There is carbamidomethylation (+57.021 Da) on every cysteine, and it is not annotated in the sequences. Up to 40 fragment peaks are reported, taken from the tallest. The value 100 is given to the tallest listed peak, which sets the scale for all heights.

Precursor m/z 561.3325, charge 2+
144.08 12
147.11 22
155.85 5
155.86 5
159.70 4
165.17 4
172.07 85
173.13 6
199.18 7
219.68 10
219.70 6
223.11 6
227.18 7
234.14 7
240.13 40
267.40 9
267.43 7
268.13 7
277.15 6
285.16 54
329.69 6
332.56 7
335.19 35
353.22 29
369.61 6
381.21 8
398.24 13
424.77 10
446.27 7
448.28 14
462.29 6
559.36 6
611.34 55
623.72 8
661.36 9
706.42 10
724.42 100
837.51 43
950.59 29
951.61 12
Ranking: {"[Carbamyl]-QLLLYLTSK": "firm, 99%"}
Modifications: carbamylation on the N-terminus
Mass error: +1.1 ppm
Explained intensity: 71%
Source protein: E3 ubiquitin-protein ligase TRIP12 (TRIP12, Q14669)
Location: 1166-1174
Observed mass: 1120.650 Da
Fragment matches: y1 at 147.11, y2 at 234.14, y3 at 335.19, y4 at 448.28, y5 at 611.34, y6 at 724.42, y7 at 837.51, y8 at 950.59, b1 at 172.07, b2 at 285.16, b3 at 398.24, y6-H2O at 706.42, b2-NH3 at 268.13, b3-NH3 at 381.21, a1 at 144.08, int. LL-CO at 199.18, int. LL at 227.18, int. LY at 277.15

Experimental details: Material from Homo sapiens was analysed. Sample details: strain: NB4; material: cells; medium: RPMI-1640; method: label-free nanoLC-MS/MS, Q Exactive, Top10 HCD. The protein sample was treated with trypsin for digestion. Precursors were fragmented using HCD.